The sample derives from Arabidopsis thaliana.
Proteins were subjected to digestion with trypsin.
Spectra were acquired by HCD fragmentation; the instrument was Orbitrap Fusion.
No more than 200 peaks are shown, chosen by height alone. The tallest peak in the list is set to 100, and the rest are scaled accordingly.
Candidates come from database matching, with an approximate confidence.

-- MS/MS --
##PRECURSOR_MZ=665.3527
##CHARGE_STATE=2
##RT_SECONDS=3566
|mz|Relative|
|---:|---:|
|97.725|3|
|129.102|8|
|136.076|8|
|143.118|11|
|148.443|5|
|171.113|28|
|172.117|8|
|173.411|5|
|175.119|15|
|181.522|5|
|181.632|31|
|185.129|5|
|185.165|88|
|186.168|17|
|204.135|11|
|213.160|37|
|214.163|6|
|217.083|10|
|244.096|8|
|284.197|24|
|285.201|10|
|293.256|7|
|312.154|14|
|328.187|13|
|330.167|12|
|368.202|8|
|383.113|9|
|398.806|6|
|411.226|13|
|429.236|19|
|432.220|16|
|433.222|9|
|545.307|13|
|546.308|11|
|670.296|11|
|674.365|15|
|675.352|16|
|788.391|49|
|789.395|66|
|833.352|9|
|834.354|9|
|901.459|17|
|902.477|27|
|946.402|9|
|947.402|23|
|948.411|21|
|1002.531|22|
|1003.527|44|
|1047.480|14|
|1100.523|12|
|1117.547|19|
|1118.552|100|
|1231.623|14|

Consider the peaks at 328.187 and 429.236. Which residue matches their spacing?
The two peaks differ by 101.049; this matches threonine (T), residue mass 101.048.

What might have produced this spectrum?
VLDTINEIQER - 0.99

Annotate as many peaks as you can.
y1: 175.12
y3: 432.22
y4: 545.31
y6: 788.39
y8: 1002.53
y9: 1117.55
b2: 213.16
b3: 328.19
b4: 429.24
y9-17: 1100.52
b4-18: 411.23
a2: 185.17
internal LDT-18: 312.15
internal LDT: 330.17
a2 13C: 186.17
b2 13C: 214.16
y3 13C: 433.22

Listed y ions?
y1, y3, y4, y6, y8 and y9.